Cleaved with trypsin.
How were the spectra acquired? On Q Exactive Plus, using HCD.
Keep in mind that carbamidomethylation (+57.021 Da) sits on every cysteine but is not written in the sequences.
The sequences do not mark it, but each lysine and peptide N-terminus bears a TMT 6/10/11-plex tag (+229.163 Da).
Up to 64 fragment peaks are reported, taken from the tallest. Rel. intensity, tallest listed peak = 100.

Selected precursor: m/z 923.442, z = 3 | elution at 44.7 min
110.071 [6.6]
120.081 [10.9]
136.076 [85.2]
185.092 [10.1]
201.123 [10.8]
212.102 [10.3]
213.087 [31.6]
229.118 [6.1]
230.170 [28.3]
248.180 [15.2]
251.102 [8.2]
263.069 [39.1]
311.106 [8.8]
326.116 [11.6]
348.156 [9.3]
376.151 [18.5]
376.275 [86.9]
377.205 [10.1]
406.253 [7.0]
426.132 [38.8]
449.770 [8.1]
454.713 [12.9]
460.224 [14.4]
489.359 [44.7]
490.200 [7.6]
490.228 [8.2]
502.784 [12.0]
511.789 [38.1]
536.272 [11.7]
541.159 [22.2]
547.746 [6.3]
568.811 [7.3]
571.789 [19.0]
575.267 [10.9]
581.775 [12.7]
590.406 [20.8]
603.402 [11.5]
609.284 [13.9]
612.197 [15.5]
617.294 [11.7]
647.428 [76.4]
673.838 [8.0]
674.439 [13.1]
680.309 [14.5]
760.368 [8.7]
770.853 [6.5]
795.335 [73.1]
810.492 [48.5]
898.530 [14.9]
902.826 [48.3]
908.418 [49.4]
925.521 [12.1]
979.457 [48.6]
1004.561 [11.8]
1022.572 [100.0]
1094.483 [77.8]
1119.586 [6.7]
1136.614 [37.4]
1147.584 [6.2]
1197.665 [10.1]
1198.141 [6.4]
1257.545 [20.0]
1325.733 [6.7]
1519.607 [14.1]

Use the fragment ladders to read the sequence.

The precursor at m/z 923.442, charge 3+, has a neutral mass of 2767.304 Da.

Take water plus a proton (19.018) as the start and read the y series from the C-terminus:
y1 376.275: +357.257 = K(+229.16)
y2 489.359: +113.084 = L/I
y3 590.406: +101.047 = T
y4 647.428: +57.022 = G
y5 810.492: +163.064 = Y
y6 925.521: +115.029 = D
y7 1022.572: +97.051 = P
y8 1136.614: +114.042 = N
Going from the last y ion to the whole peptide (MH+): 1631.70 = an unresolved gap

b ladder, starting at 1.007 for a proton, read from the N-terminus:
b2 460.224: +459.217 = a mass that would fit D + D, after taking off the terminal +229.16
b4 680.309: +220.085 = possibly G + Y (order not shown)
b5 795.335: +115.026 = D
b6 908.418: +113.083 = L/I
b7 979.457: +71.039 = A
b8 1094.483: +115.026 = D
b9 1257.545: +163.062 = Y
b11 1519.607: +262.062 = possibly D + M(+15.99), or M + M (order not shown)

The complement of y 1136.614 lies 113.10 from b 1519.607: L/I

From these steps alone: [gap 459.217][gap 220.085]DLADY[gap 262.062]LNPDYGTLK. Each L may be isoleucine.

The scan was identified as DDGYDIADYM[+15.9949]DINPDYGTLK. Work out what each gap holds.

The gap of 459.217 is [+229.1629]-DD, calculated 459.217.
The gap of 220.085 is GY, calculated 220.085.
The gap of 262.062 is M[+15.9949]D, calculated 262.062.
The peptide's calculated mass is 2767.294 Da.

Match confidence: 0.99
Assignments: imm Y at 136.08 | int PD-CO at 185.09 | int DI-CO at 201.12 | int NP at 212.10 | int PD at 213.09 | int DI at 229.12 | tag ion at 230.17 | int M[+15.9949]D at 263.07 | int YM[+15.9949] at 311.11 | int M[+15.9949]DI at 376.15 | y1 at 376.28 | int DYM[+15.9949] at 426.13 | b2 at 460.22 | y2 at 489.36 | y7-H2O++ at 502.78 | y7++ at 511.79 | int DYM[+15.9949]D at 541.16 | y8++ at 568.81 | y3 at 590.41 | y4 at 647.43 | b4 at 680.31 | b5 at 795.34 | y5 at 810.49 | b6 at 908.42 | y6 at 925.52 | b7 at 979.46 | y7-H2O at 1004.56 | y7 at 1022.57 | b8 at 1094.48 | y8-NH3 at 1119.59 | y8 at 1136.61 | b9 at 1257.55 | b11 at 1519.61
Probable co-eluting peptide: M[+15.9949]PADTLQCALVQAEVSHANIK (3+, m/z 924.16): y3 at 603.40 | y4 at 674.44 | y6 at 898.53 | y10 at 1325.73